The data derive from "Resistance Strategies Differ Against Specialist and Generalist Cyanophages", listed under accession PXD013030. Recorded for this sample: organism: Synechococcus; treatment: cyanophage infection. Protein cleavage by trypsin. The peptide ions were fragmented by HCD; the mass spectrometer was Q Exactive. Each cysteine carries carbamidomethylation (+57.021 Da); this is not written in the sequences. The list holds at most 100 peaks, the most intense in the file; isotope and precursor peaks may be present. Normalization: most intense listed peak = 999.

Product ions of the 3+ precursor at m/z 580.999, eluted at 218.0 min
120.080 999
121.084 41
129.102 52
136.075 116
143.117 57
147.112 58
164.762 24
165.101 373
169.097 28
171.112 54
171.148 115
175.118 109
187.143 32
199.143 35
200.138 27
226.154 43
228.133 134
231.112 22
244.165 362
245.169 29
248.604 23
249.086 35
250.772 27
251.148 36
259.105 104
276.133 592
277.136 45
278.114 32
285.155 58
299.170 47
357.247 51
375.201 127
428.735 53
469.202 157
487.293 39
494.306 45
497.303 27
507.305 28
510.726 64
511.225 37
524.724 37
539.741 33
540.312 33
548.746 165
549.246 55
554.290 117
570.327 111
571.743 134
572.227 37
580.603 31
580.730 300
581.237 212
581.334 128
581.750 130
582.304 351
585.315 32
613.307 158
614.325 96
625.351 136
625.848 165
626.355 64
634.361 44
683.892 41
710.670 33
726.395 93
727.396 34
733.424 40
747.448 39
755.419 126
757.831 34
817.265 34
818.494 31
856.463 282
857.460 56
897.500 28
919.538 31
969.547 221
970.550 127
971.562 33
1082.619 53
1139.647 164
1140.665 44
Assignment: FQVVQGLLTNFHLPK - 99%
Mods: none
Matched intensity: 56%
Backbone bonds with an ion: 11 of 14
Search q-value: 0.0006
Fragment ions:
- immonium F, 120.080
- b(2), 276.133
- y(2), 244.165
- y(7), 856.463
- y(8), 969.547
- y(11)-17(2+), 625.848
- y(10), 1139.647
- y(11)-18(2+), 625.351
- internal-QV, 228.133
- b(3), 375.201
- y(8) 13C, 970.550
- y(6), 755.419
- internal-VV-28, 171.148
- y(10)(2+), 570.327
- b(2)-17, 259.105
- y(11)-17(2+) 13C, 626.355
- y(1), 147.112
- internal-VQG, 285.155
- internal-GL-28, 143.117
- y(7) 13C, 857.460
- internal-GL, 171.112
- y(7)(2+), 428.735
- y(1)-18, 129.102
- y(3), 357.247
- internal-QGL, 299.170
- b(2) 13C, 277.136
- y(4), 494.306
- y(11)(2+), 634.361
- y(2)-18, 226.154
- y(12)(2+), 683.892
- immonium F 13C, 121.084
- y(13)(2+), 733.424
- internal-HL, 251.148
- internal-VV, 199.143
- y(2) 13C, 245.169
- internal-QV-28, 200.138